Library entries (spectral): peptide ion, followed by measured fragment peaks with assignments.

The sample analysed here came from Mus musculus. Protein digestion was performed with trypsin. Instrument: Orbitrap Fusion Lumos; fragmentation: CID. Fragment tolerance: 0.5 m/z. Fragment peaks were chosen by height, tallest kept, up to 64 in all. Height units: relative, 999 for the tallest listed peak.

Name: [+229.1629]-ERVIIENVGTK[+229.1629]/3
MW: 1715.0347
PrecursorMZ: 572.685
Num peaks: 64
230.1 109
343.2 66
364.4 79 b4++
365.8 68
376.2 257 y1
406.7 90
420.6 86 b5++
430.1 68
456.2 86
471.2 92
472.0 63
477.3 243 y2
485.3 889 b6++
486.4 100
516.4 85
519.3 69
523.5 86
528.2 85
533.5 147
534.3 999 y3
535.3 150 y3 isotope
536.8 117
540.5 96
542.5 961 b7++
545.8 278
551.3 360
552.4 125
554.7 167
557.6 116
558.4 126
561.0 278
563.7 286
564.3 93
566.9 406 parent-H2O+++
578.0 128
591.8 213 b8++
592.4 202
597.3 66 b3-NH3
620.3 231 b9++
621.0 64
633.3 205 y4
652.4 66
671.0 136
679.6 98 y10++
710.5 143
730.2 128
744.1 164
747.4 229 y5
748.4 62 y5 isotope
770.7 120
771.6 93
773.1 64
779.7 721
780.6 367
781.5 280
802.4 72
842.5 63
969.4 136 b6
970.5 97 b6 isotope
986.6 82
987.5 73
988.5 85
989.5 70
1083.6 62 b7
ID confidence: very strong

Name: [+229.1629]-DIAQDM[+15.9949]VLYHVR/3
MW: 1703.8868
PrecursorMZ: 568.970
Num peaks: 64
230.2 49
274.1 44 y2
343.3 49
344.3 54
376.2 66
380.1 67
386.7 80
393.5 40
397.1 55
411.2 117 y3
428.4 41
451.4 46
456.2 49
458.2 49 b2
460.3 251 b6++
467.3 125 y7++
476.2 110
494.5 59
495.5 76
506.3 69
509.8 75 b7++
522.2 41
525.0 86 y8++
529.3 149 b3
533.2 48
534.2 39
536.6 56
538.6 50
540.5 91
541.5 173
542.4 67
544.9 103
546.5 73
547.7 999
551.2 206
552.1 143
553.1 47
554.3 69
557.3 98 y4-NH3 or b8-H2O++
560.0 206
574.3 131 y4
630.3 38
643.2 57
657.3 102 b4
661.3 66
687.3 285 y5
688.3 80 y5 isotope
702.2 60
716.4 78 b10++
740.5 156
741.6 43
765.9 76 b11++
772.3 166 b5
773.3 37 b5 isotope
774.7 37
776.4 42
786.4 108 y6
816.3 56
919.4 69 b6
965.5 39
978.5 48
979.5 65
981.5 93
1018.6 58 b7
ID confidence: very strong

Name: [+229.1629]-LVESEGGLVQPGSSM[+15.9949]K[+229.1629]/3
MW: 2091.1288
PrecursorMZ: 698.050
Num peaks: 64
376.3 43 y1
417.3 37
426.3 359 y6++
442.3 34 b2
463.6 17
471.4 16
481.4 66
490.3 118 y7++
507.9 265 b8++
511.0 29
523.3 34 y2
539.9 37 y8++
543.2 17
548.5 24
557.4 440 b9++
571.4 19 b3
576.3 27
577.4 24
595.1 20
610.4 46 y3
614.4 26
621.4 46 b10++
633.4 31
643.3 17
653.4 26 y11++
656.9 18
661.8 24
666.0 999
667.2 21
667.9 19
670.0 32 b11++
671.0 37
676.6 148
677.6 19
680.0 56
681.0 17
682.3 28
686.2 45
689.0 51
690.1 19
741.8 21 b13++
754.3 30 y5
758.6 42
833.5 30 y6-H2O
850.4 17
851.4 473 y6
852.4 119 y6 isotope
874.4 36
901.4 101 b7
902.5 30 b7 isotope
915.3 23
920.5 21
921.5 21
968.9 26
979.4 106 y7
980.4 42 y7 isotope
1014.5 185 b8
1015.5 55 b8 isotope
1057.5 17
1113.6 86 b9
1114.6 32 b9 isotope
1220.4 18
1241.6 143 b10
1242.6 59 b10 isotope
ID confidence: very strong

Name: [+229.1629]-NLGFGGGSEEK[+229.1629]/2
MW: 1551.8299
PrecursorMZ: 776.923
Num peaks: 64
230.1 128
316.1 139 a1
344.1 516 b1
376.3 326 y1
416.2 79
429.3 166 a2
457.3 301 b2
505.3 311 y2
514.3 362 b3
601.2 145
602.2 79
633.4 216 a4
634.3 125 y3
661.4 401 b4
662.4 207 b4 isotope
699.5 91
718.4 241 b5
719.4 78 b5 isotope
721.3 132 y4
724.7 106
732.5 83
735.4 90
740.6 88
741.3 92
744.8 334
745.5 85
755.4 351
756.4 96
759.0 228
760.8 90
761.7 88
762.6 123
765.0 97
768.2 999 parent-H2O++
769.0 124
829.4 85
832.4 113 b7
834.8 77
835.5 356 y6
892.4 787 y7
893.4 136 y7 isotope
967.9 117
1039.5 267 y8
1048.5 262 b9
1049.4 87 b9 isotope
1096.5 979 y9
1097.5 241 y9 isotope
1177.5 401 b10
1178.6 82 b10 isotope
1195.5 188
1209.6 338 y10
1210.5 142 y10 isotope
1238.4 152
1323.6 322
1324.6 88
1377.6 100
1378.6 82
1380.6 85
1394.6 451
1395.7 604
1396.7 351
1397.6 341
1398.7 505
1399.6 78
ID confidence: very strong

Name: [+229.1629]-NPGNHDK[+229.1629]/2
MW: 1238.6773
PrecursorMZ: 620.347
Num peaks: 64
230.1 244
290.2 70
300.3 23
301.0 24
316.1 120 a1
344.2 594 b1
375.2 45
376.2 733 y1
377.0 34
400.2 34 y5++
439.9 40
448.7 197 y6++
474.1 28 y2-NH3
491.2 159 y2
498.2 30 b3
505.6 33
515.3 28
521.1 45
531.4 24
532.8 25
533.5 41
534.4 37
541.5 150
542.2 27
543.2 105
556.3 42
562.2 23
574.2 21
587.3 23
589.5 56
590.3 42
591.1 31
592.2 74
597.3 43
598.1 24
602.3 182
603.2 61
611.6 634 parent-H2O++
612.4 111
613.3 33
628.4 70 y3
721.3 55
725.3 45 y4-NH3
742.3 28 y4
749.3 61 b5
799.3 59 y5
847.2 32
864.4 832 b6
865.3 67 b6 isotope
878.3 66
879.5 39
882.4 70
896.4 999 y6
897.4 91 y6 isotope
1010.4 112
1064.5 21
1065.5 23
1066.5 35
1067.4 73
1081.4 190
1082.5 190
1083.5 71
1084.5 122
1085.5 125
ID confidence: very strong